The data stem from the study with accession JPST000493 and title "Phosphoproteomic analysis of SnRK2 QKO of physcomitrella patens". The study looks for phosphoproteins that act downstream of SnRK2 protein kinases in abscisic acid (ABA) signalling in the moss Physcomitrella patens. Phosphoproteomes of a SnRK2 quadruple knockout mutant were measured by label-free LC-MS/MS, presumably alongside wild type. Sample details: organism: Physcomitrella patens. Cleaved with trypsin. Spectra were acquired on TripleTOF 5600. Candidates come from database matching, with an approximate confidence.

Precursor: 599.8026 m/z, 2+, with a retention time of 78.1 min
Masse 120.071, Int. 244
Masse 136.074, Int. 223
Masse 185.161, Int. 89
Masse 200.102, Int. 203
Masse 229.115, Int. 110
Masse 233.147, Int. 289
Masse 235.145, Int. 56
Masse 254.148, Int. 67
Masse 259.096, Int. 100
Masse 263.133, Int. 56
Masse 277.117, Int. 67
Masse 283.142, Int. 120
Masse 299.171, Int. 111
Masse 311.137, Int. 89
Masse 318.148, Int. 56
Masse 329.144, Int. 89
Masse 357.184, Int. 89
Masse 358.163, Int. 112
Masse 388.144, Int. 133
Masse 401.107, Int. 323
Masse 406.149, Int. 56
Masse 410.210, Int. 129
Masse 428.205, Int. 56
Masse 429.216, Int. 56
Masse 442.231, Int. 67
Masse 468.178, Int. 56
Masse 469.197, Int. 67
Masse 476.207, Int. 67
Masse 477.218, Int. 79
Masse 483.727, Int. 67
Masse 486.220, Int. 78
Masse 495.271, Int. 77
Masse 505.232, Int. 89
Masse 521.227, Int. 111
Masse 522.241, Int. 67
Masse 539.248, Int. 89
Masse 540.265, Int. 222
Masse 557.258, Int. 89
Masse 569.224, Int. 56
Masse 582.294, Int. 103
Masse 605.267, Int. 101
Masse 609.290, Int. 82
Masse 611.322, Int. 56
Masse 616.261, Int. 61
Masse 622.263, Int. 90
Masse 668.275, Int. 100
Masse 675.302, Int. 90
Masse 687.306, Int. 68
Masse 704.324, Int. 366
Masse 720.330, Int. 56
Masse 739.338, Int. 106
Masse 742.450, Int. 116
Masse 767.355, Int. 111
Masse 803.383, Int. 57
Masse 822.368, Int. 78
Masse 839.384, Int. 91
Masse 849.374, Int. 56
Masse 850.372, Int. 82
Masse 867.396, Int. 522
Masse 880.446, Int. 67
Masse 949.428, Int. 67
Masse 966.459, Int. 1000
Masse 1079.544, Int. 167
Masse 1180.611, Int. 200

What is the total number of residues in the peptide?
The peptide has 10 residues.

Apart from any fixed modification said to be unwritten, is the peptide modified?
No, none to report.

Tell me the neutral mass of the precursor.
The value is 1197.591 Da, the product of (m/z − 1.00728) and 2.

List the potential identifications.
#1 AQVEEFYVIT (prob. 99%)

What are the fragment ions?
233.147 → y2
200.102 → b2
299.171 → b3
557.258 → b5
704.324 → b6
867.396 → b7
966.459 → b8
1079.544 → b9
410.210 → b4-H2O
539.248 → b5-H2O
687.306 → b6-NH3
849.374 → b7-H2O
850.372 → b7-NH3
949.428 → b8-NH3
277.117 → internal EF
283.142 → internal FY-CO
311.137 → internal FY
358.163 → internal VEE
486.220 → internal QVEE
505.232 → internal VEEF
569.224 → internal EEFY
136.074 → imm Y